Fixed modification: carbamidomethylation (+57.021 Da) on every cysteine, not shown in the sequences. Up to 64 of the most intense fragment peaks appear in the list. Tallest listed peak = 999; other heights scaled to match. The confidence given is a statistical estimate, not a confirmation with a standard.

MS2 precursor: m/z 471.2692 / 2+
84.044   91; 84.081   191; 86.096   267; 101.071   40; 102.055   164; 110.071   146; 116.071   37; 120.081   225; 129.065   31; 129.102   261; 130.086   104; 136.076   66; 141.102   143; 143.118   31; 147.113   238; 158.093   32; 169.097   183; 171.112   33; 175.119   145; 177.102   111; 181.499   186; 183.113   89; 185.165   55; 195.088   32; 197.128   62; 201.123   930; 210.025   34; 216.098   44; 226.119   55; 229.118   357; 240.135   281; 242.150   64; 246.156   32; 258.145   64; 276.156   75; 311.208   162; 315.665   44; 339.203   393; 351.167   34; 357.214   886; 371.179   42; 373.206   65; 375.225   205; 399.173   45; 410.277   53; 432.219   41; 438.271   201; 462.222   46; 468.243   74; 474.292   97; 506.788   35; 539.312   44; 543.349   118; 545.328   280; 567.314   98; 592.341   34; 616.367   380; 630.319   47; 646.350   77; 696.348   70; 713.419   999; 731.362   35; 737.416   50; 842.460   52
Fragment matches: Imm-E-H2O at 84.044, Imm-K-NH3 at 84.081, Imm-E at 102.055, y1-H2O at 129.102, y1-NH3 at 130.086, int PA-CO at 141.102, int AV-CO at 143.118, y1 at 147.113, int PA at 169.097, int AV at 171.112, a2 at 201.123, b2 at 229.118, int PAA at 240.135, int AAV at 242.150, y2-H2O at 258.145, y2 at 276.156, int PAAV at 339.203, y7^2 at 357.214, y3 at 375.225, int PAAVV at 438.271, b5 at 468.243, y4 at 474.292, y5 at 545.328, b6 at 567.314, y6 at 616.367, y7 at 713.419, y8 at 842.460
Peptide matches:
#1 VEPAAVVEK [secure, 99%]
Calculated mass: 940.5229 Da | Error: +1.0 ppm | Explained intensity: 72% | Protein: CRAL/TRIO domain-containing protein (TGME49_254390, S8FA84) | Position in protein: 534-542 | Protein's organism: Toxoplasma gondii

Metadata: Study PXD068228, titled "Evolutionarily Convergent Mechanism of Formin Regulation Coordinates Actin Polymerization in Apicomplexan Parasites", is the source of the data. Species: Toxoplasma gondii ME49. Recorded for this sample: strain: ME49; extract: in-gel tryptic digest. Enzyme used for proteolysis: trypsin. MS instrument: Orbitrap Eclipse.